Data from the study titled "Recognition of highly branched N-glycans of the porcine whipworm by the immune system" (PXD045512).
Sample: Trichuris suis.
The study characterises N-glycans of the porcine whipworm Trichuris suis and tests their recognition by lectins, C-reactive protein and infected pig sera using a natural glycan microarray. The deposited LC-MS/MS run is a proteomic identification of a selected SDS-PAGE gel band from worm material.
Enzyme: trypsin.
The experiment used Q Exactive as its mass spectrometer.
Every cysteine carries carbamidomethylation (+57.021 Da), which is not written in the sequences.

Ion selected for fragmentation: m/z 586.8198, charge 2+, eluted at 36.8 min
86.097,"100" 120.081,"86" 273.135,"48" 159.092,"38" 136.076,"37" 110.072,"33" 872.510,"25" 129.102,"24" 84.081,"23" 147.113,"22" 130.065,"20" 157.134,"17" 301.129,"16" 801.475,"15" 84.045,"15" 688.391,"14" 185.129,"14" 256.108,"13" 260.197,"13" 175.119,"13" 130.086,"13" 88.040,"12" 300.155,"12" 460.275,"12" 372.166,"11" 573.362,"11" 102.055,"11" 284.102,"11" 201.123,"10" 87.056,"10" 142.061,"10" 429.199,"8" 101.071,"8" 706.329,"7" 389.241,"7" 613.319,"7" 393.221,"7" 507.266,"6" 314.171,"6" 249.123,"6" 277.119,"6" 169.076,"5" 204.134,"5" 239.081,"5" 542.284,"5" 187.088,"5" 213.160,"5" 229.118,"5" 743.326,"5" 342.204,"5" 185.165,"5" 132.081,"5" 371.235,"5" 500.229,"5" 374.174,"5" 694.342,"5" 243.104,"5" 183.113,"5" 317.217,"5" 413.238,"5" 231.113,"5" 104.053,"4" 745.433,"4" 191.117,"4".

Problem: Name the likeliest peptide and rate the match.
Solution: NWALDIAELK
Certainty: 99%

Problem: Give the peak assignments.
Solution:
mz,ion
84.045,immonium E-H2O
84.081,immonium K-NH3
86.097,immonium L/I
87.056,a1+
88.040,immonium D
102.055,immonium E
129.102,y1-H2O+
130.086,y1-NH3+
147.113,y1+
157.134,AL-CO internal
159.092,immonium W
185.129,AL internal
201.123,LD-CO internal
229.118,LD internal
260.197,y2+
273.135,a2+
284.102,b2-NH3+
300.155,ALD internal
301.129,b2+
314.171,IAE internal
342.204,LDI internal
372.166,b3+
389.241,y3+
413.238,ALDI internal
429.199,DIAE internal
460.275,y4+
573.362,y5+
688.391,y6+
801.475,y7+
872.510,y8+

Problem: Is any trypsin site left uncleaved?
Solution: None were missed.